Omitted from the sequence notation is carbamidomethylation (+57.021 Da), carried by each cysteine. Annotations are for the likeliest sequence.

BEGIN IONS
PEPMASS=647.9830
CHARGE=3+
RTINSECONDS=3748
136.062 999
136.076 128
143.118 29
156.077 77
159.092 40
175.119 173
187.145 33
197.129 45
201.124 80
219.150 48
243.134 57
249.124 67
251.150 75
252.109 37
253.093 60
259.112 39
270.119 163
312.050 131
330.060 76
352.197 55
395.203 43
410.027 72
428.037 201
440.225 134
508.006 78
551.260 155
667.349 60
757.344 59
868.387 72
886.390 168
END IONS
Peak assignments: y1 (156.077), b2 (251.150), y2-18 (252.109), y2-17 (253.093), y2 (270.119), b3 (352.197), y4 (440.225), y5-17 (551.260), y6 (667.349), b6 (757.344), b7-18 (868.387), b7 (886.390)
Candidate: IHTFEEEIEFVQGLNH
Match confidence: 99%
Modifications: none; Molecular formula: C88H128N22O28; Share of listed intensity explained: 32%; Precursor neutral mass: 1940.927 Da

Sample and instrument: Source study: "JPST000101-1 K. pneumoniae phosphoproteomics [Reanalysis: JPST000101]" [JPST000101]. Taxonomy: Klebsiella pneumoniae. Conditions of this sample: extract: phosphopeptide enrichment. Protein cleavage by trypsin. Measurements were performed with TripleTOF 5600 as the instrument.